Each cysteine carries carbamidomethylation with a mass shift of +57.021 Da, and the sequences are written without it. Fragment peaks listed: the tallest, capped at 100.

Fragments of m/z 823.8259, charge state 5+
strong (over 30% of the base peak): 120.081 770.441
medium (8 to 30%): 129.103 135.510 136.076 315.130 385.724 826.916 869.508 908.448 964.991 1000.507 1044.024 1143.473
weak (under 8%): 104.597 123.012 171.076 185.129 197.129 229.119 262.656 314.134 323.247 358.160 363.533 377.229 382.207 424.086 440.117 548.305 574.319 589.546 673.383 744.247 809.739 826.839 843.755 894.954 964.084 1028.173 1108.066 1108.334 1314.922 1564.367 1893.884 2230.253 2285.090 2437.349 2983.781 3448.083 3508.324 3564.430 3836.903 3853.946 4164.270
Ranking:
1. GQRADLGLQRAWEGNYLASKPDTPQTSGTFVPVANELK (90%)
Elemental formula: C181H284N52O58
Calculated monoisotopic mass: 4114.0872 Da
Matched intensity: 63%
Cleavages seen: 12 of 37
Source protein: Unconventional myosin-Id (Myo1d, Q5SYD0)
Protein positions: 812-849
Neutral mass: 4114.093 Da
Order not shown by the fragments: G1-R10, A11-N15, P21-D22, T23-F30, A34-K38
Marked peaks:
574.319 → y5
673.383 → y6
770.441 → y7
385.724 → y7(2+)
869.508 → y8
548.305 → b10(2+)
826.916 → b15(2+)
908.448 → b16(2+)
964.991 → b17(2+)
1000.507 → b18(2+)
1044.024 → b19(2+)
1108.066 → b20(2+)
809.739 → b22(3+)
129.103 → y1-H2O
185.129 → internal LA
197.129 → internal VP
229.119 → internal DL
314.134 → internal PDT
315.130 → internal ANE
382.207 → internal PVAN
120.081 → F immonium
136.076 → Y immonium

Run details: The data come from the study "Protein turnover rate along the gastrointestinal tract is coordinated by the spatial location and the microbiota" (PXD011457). The material is from Mus musculus. Recorded for this sample: fraction: SAX fraction pH 3. Proteolytic enzyme: trypsin. Fragmented by HCD.